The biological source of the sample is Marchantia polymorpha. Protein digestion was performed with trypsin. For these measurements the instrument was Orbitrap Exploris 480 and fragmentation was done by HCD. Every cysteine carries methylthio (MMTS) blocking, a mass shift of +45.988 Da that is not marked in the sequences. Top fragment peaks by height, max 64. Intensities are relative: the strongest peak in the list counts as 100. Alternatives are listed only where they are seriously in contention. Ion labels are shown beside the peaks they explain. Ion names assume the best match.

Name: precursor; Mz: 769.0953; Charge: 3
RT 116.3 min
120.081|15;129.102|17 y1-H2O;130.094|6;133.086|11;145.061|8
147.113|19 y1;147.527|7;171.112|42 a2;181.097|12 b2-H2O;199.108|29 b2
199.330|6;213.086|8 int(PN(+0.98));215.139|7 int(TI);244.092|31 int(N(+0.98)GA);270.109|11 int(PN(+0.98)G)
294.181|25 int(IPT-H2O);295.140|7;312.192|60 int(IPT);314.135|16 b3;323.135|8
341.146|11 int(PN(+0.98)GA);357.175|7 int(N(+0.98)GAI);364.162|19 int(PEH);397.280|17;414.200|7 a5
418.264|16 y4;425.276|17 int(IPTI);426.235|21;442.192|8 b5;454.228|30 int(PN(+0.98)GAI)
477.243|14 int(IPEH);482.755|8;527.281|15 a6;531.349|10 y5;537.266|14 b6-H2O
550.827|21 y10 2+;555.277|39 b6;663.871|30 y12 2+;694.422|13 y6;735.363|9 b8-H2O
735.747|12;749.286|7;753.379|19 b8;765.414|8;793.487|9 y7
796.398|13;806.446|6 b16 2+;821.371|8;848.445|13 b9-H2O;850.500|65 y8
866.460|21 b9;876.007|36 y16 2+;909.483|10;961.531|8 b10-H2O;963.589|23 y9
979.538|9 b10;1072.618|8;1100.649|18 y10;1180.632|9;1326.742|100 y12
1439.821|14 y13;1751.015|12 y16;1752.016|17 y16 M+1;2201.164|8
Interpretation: TPN(+0.98)GAIPTIIPEHIGVYLGTLK
Probability correct: 0.95
PTMs: deamidation on N3 | Formula: C107H173N25O31 | Calculated mass: 2304.2729 Da | Precursor mass error: -3.8 ppm | Share of listed intensity explained: 82% | Backbone bonds with an ion: 15 of 21 | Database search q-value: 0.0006 | Observed mass: 2304.264 Da | Residues whose order the peaks leave open: T1-P2, G4-A5, P7-T8, P11-E12, G19-L21